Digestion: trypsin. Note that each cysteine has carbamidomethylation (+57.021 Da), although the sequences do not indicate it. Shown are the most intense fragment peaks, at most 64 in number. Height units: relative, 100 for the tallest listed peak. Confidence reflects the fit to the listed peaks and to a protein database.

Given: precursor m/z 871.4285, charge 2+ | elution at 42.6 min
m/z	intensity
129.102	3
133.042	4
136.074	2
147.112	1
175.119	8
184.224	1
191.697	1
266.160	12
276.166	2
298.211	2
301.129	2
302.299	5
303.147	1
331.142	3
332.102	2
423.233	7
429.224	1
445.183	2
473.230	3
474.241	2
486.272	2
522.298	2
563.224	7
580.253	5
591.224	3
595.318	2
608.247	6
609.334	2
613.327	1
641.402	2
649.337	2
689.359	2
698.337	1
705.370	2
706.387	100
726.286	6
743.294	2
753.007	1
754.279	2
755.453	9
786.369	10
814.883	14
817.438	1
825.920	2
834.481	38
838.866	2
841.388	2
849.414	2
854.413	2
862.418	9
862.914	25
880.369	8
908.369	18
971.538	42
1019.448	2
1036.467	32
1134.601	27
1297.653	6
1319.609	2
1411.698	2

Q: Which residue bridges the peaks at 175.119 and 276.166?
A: Here the gap is 101.047, a match for threonine (T) with its residue mass of 101.048.

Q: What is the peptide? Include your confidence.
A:
1) LGCNYYHKPSVFTR (confidence 0.99)

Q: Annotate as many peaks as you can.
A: y1+ at 175.119; y2+ at 276.166; y3+ at 423.233; y4+ at 522.298; y5+ at 609.334; y6+ at 706.387; y7+ at 834.481; y8+ at 971.538; y8++ at 486.272; y9+ at 1134.601; y10+ at 1297.653; y10++ at 649.337; y11+ at 1411.698; y12++ at 786.369; y13++ at 814.883; b3+ at 331.142; b4+ at 445.183; b5+ at 608.247; b7+ at 908.369; b8+ at 1036.467; b11+ at 1319.609; y6-NH3+ at 689.359; b5-NH3+ at 591.224; b6-NH3+ at 754.279; b8-NH3+ at 1019.448; a3+ at 303.147; a5+ at 580.253; a7+ at 880.369; precursor-H2O++ at 862.418; precursor-NH3++ at 862.914; internal HK at 266.160; internal YH at 301.129; internal GCN at 332.102; internal YHK at 429.224; C(cam) immonium at 133.042; Y immonium at 136.074